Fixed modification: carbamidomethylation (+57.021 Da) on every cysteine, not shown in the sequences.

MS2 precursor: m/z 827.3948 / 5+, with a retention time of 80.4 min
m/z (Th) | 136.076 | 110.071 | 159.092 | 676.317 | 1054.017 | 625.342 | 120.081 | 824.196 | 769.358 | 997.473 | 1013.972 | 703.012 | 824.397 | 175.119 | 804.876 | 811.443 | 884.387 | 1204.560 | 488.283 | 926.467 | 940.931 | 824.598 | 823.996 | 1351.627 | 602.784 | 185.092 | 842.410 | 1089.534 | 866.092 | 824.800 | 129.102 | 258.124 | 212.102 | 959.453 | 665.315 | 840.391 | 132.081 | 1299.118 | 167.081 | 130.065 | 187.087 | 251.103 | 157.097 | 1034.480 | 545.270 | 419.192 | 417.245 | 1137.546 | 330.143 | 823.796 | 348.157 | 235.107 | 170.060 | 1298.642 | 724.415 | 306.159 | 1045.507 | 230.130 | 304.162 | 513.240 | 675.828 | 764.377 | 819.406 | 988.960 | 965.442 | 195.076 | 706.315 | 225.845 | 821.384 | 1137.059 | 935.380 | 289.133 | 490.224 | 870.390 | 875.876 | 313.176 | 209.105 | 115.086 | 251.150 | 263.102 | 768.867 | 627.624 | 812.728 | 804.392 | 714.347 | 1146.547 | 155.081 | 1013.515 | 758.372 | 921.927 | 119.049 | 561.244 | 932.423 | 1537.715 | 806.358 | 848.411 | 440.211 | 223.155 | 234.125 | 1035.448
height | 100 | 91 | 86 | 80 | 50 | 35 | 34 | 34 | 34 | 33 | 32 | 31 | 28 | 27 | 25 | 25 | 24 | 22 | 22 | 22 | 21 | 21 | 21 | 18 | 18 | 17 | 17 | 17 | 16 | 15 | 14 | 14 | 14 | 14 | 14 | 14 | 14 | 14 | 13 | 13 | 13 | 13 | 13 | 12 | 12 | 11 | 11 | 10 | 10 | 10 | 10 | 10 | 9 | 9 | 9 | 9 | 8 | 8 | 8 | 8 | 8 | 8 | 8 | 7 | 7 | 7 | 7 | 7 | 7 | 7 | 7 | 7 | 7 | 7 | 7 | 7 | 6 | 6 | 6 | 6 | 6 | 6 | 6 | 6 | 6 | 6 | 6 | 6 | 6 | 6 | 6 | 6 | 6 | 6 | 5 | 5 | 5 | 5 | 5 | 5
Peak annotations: 175.119 [y1], 304.162 [y2], 417.245 [y3], 488.283 [y4], 625.342 [y5], 313.176 [y5++], 724.415 [y6], 811.443 [y7], 926.467 [y8], 1089.534 [y9], 545.270 [y9++], 1204.560 [y10], 602.784 [y10++], 1351.627 [y11], 676.317 [y11++], 1537.715 [y12], 769.358 [y12++], 513.240 [y12+++], 804.876 [y13++], 840.391 [y14++], 921.927 [y15++], 965.442 [y16++], 1013.972 [y17++], 212.102 [b2], 440.211 [b4], 706.315 [b6], 935.380 [b8], 884.387 [b15++], 940.931 [b16++], 627.624 [b16+++], 997.473 [b17++], 665.315 [b17+++], 1054.017 [b18++], 703.012 [b18+++], 764.377 [b20+++], 842.410 [b22+++], 866.092 [b23+++], 195.076 [b2-NH3], 875.876 [b15-NH3++], 932.423 [b16-NH3++], 988.960 [b17-NH3++], 1045.507 [b18-NH3++], 1137.059 [b20-H2O++], 1137.546 [b20-NH3++], 823.796 [precursor-H2O^5], 823.996 [precursor-NH3^5], 157.097 [internal-PS-CO], 167.081 [internal-PS-H2O], 185.092 [internal-PS], 209.105 [internal-HA], 223.155 [internal-LH-CO], 230.130 [internal-AW-CO], 235.107 [internal-YA], 251.103 [internal-SY], 251.150 [internal-LH], 258.124 [internal-AW], 263.102 [internal-FD], 330.143 [internal-PSY-H2O], 348.157 [internal-PSY], 419.192 [internal-PSYA], 110.071 [H immonium], 120.081 [F immonium], 136.076 [Y immonium], 159.092 [W immonium], 824.196 [precursor-NH3^5 isotope], 824.397 [precursor-NH3^5 2nd isotope], 824.598 [precursor-NH3^5 3rd isotope]
Sequences that fit:
- NPDLHEDNVTEQTHHIIIPSYAAWFDYN(+0.98)SVHAIER (confident)
Chemical formula: C185H266N50O59 | Error: +0.6 ppm | Matched intensity: 83% | Bond coverage: 24 of 34 | Protein: SWI/SNF complex subunit SMARCC2 (SMARCC2, Q8TAQ2) | Protein positions: 409-443 | Protein's organism: Homo sapiens | Precursor neutral mass: 4131.938 Da

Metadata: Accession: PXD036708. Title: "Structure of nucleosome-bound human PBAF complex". The sample is from Homo sapiens. Sample details: strain: Expi293F; material: purified recombinant PBAF complex bound to acetylated nucleosome; treatment: DSS cross-linking with ADP-BeF3. The peptides result from digestion with trypsin. Instrument = Q Exactive; fragmentation = HCD.